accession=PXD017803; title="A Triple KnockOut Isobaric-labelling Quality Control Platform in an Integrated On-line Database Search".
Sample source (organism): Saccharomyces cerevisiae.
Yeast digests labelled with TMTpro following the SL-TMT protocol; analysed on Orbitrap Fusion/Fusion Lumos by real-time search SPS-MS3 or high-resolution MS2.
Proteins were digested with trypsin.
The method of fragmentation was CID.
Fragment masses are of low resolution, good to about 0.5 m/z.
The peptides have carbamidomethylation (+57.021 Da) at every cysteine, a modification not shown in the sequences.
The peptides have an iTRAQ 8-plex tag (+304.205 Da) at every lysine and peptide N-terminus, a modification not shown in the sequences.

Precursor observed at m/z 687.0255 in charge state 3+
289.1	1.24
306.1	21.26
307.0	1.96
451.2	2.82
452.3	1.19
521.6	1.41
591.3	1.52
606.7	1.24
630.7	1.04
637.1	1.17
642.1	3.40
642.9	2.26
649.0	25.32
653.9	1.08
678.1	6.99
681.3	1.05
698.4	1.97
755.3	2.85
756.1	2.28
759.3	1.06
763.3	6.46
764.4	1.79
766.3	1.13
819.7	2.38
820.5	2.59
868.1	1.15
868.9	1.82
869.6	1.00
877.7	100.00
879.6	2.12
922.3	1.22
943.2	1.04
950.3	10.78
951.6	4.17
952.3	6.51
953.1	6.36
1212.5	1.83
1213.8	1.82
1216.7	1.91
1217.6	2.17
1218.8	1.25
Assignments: y2 = 306.1, y6 = 763.3, b8++ = 649.0, b12++ = 877.7, y6 isotope = 764.4
Top candidate: IRPTVFYDVNEDMR (99%)
PTMs: only the fixed ones | Elemental formula: C84[13C]7H143N24[15N]O27S | Calculated mass: 2058.0511 Da | Cleavages seen: 2 of 13 | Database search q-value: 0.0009 | From protein: Magnesium-activated aldehyde dehydrogenase, cytosolic (ALD6, P54115) | Residues: 386-399 | Precursor neutral mass: 2058.055 Da | Termini: one end was not made by the enzyme